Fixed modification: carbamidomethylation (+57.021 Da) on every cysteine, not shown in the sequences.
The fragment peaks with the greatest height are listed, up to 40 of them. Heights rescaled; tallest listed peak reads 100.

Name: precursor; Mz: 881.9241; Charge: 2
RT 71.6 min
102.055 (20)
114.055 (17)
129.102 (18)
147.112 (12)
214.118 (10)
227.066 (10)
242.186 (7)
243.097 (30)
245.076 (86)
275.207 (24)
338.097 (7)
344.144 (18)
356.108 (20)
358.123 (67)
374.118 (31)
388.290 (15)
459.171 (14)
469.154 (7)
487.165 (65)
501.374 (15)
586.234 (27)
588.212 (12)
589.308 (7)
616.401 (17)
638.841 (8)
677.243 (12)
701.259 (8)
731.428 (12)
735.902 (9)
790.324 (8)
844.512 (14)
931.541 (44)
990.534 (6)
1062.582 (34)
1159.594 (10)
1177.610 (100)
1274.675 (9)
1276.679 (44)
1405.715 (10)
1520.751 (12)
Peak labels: 147.112 y1 +K | 275.207 y2 +K | 388.290 y3 +I | 501.374 y4 +I | 616.401 y5 +D | 731.428 y6 +D | 844.512 y7 +L | 931.541 y8 +S | 1062.582 y9 +M | 1177.610 y10 +D | 589.308 y10++ | 1276.679 y11 +V | 638.841 y11++ | 1405.715 y12 +E | 1520.751 y13 +D | 114.055 b1 +[Acetyl]-A | 243.097 b2 +E | 358.123 b3 +D | 487.165 b4 +E | 586.234 b5 +V | 701.259 b6 +D | 129.102 y1-H2O | 1159.594 y10-H2O | 469.154 b4-H2O | 459.171 a4 | 227.066 internal-ED-H2O | 242.186 internal-IK | 245.076 internal-ED | 344.144 internal-DEV | 356.108 internal-EDE-H2O | 374.118 internal-EDE | 102.055 Imm-E
Match: [Acetyl]-AEDEVDMSLDDIIKK 99%
Modified residues: acetylation on the N-terminus | Chemical formula: C74H123N17O30S | Intensity explained: 92% | Backbone bonds with an ion: 14 of 14 | From protein: THO complex subunit 4-like (LOC116299518, A0A6P8I7P6) | Residues: 2-16 | Observed mass: 1761.834 Da | Residues the ladder does not order: none

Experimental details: Source organism: Actinia fragacea. Recorded for this sample: material: nematocysts; extract: SDT buffer protein extract, trypsin digest. Proteolysis: trypsin. MS/MS acquired on Q Exactive HF.